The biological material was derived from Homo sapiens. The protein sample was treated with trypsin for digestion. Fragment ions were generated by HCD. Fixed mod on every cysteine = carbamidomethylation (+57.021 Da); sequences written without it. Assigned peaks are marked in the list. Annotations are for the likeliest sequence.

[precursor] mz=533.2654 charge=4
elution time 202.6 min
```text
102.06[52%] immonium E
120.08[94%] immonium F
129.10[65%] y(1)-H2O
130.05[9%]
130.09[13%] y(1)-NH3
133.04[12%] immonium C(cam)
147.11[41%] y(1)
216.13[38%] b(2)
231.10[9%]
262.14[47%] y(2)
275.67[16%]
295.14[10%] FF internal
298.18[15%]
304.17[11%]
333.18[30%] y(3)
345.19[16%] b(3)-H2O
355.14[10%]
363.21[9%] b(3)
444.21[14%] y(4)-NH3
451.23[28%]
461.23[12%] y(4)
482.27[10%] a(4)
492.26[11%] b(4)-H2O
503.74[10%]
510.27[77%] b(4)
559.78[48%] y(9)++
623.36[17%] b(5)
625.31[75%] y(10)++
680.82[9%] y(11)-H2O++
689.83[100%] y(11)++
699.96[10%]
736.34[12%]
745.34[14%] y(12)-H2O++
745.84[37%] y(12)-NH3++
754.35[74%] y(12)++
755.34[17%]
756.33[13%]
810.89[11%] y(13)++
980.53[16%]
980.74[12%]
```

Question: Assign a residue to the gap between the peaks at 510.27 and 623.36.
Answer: The difference is 113.09, which corresponds to leucine or isoleucine (L/I), residue mass 113.08.

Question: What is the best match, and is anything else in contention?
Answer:
1. SKFFIEEMIRDLCQADK 99%

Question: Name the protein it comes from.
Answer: UDP-glucose 4-epimerase (GALE, Q14376), residues 160 to 176.

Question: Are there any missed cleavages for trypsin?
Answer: Yes: after K2 and R10 (2 in all).

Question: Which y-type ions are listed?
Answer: y1, y2, y3, y4, y9, y10, y11, y12 and y13.